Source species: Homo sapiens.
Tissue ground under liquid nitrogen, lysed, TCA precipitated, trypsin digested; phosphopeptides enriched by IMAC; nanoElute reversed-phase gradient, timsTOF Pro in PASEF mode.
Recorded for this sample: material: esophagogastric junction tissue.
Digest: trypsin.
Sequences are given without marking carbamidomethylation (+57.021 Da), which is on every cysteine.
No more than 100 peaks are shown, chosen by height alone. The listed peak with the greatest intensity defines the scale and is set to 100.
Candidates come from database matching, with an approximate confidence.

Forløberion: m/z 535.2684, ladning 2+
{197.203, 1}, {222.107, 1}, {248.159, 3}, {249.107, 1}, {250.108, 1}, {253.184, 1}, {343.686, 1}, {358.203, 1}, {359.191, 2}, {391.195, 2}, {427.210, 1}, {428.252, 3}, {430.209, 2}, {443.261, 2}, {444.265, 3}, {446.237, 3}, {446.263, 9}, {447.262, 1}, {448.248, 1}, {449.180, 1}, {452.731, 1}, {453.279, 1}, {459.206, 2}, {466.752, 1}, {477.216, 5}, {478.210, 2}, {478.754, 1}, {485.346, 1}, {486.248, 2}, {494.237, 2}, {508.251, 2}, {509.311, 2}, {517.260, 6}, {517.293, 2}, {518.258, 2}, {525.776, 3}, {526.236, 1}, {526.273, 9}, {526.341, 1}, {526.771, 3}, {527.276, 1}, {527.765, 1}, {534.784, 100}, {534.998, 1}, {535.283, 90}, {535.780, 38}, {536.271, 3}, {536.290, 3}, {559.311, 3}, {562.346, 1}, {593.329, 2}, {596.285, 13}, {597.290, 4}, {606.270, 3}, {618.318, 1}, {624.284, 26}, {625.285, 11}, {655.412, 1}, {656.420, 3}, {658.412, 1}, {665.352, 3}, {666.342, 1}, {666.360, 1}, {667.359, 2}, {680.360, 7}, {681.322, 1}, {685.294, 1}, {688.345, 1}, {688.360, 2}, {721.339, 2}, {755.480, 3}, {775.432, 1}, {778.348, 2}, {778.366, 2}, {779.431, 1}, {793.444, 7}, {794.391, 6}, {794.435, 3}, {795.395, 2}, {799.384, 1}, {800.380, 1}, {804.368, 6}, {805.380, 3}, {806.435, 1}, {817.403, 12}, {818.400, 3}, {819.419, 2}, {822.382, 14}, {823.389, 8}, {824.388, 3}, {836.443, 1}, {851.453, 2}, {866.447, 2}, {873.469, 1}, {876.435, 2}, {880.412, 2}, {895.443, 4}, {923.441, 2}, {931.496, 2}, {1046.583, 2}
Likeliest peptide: no confident match
Measured neutral mass: 1068.522 Da